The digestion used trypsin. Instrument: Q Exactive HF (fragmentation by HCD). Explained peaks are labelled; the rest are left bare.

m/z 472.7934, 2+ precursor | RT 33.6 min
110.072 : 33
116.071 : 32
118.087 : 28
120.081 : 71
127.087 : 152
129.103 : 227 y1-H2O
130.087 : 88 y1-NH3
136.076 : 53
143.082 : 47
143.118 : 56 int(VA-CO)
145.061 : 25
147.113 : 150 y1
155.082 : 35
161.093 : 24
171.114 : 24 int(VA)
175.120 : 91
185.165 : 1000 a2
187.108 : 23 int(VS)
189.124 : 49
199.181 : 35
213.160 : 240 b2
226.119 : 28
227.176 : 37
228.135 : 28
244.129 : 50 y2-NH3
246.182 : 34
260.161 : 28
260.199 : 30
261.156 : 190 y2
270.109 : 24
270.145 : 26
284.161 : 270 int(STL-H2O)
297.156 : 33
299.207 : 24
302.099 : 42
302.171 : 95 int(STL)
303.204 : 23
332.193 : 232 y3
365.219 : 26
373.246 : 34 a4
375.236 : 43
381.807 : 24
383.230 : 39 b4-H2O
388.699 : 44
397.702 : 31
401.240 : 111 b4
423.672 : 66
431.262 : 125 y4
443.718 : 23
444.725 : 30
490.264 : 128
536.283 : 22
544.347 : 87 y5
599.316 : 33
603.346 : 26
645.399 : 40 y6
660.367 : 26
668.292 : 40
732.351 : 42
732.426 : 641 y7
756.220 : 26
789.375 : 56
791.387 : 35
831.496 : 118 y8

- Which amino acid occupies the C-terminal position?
  Lysine, K.

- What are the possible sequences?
  IVSTLVANK (99%)

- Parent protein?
  1,4-alpha-glucan-branching enzyme 3, chloroplastic/amyloplastic (SBE3, D2WL32, Arabidopsis thaliana), residues 660 to 668; it is shared, with other genes numbering 3.

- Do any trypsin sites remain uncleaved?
  No missed cleavages.

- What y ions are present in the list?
  y1, y2, y3, y4, y5, y6, y7 and y8.